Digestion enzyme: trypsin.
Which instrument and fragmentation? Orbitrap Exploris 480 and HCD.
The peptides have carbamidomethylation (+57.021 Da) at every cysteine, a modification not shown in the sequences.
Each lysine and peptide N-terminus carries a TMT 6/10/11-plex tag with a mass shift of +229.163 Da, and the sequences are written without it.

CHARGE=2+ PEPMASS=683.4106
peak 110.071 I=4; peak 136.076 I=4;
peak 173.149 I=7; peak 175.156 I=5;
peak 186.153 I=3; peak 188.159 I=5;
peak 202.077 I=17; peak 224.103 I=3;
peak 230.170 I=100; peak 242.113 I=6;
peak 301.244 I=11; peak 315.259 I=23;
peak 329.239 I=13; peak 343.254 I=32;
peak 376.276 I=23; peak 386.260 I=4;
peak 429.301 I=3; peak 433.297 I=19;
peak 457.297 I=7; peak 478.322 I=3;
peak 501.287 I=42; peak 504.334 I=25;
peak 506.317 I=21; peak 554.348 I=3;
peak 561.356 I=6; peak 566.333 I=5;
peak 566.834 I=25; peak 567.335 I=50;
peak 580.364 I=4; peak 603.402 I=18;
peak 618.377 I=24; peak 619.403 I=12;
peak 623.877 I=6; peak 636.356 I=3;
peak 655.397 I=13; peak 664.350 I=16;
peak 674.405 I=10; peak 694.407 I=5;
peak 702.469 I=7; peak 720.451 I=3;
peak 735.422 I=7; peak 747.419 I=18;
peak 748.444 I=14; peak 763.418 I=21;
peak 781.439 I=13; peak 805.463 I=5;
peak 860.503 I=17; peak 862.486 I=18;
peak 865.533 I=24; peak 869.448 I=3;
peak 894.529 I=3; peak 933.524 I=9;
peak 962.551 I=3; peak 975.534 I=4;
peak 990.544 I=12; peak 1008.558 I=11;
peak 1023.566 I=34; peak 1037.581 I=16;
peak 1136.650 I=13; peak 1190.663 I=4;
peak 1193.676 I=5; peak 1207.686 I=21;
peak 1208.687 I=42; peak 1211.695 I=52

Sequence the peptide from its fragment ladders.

Precursor m/z = 683.4106, charge = 2+, neutral mass = 1364.807 Da.

The y-ion series, read from the C-terminus, with a start of 19.018 (water plus a proton):
y1 376.276: +357.258 = K(+229.16)
y2 433.297: +57.021 = G
y3 504.334: +71.037 = A
y4 603.402: +99.068 = V
y5 702.469: +99.067 = V
y6 865.533: +163.064 = Y
y8 1037.581: +172.048 = a gap that may be D + G (this step gives no order)
Subtract the last y ion from the whole peptide (MH+): 328.23 = V with the terminal +229.16

b-ion ladder, read starting at the N-terminus, from a single proton (1.007):
b1 329.239: +328.232 = V with the terminal +229.16
b2 386.260: +57.021 = G
b3 501.287: +115.027 = D
b4 664.350: +163.063 = Y
b5 763.418: +99.068 = V
b6 862.486: +99.068 = V
b7 933.524: +71.038 = A
b8 990.544: +57.020 = G
End of the b ladder to MH+ - H2O: 357.26 = K(+229.16)

Calculated mass 1364.807 Da; matched peptide VGDYVVAGK.

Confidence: confident
Peaks accounted for:
Y immonium: 136.08
intact tag: 230.17
a1: 301.24
b1: 329.24
y1: 376.28
b2: 386.26
y2: 433.30
b3: 501.29
y3: 504.33
y4: 603.40
a4: 636.36
b4: 664.35
p-H2O²⁺: 674.41
y5: 702.47
a5: 735.42
b5: 763.42
b6: 862.49
y6: 865.53
b7: 933.52
y7-H2O: 962.55
b8: 990.54
y8: 1037.58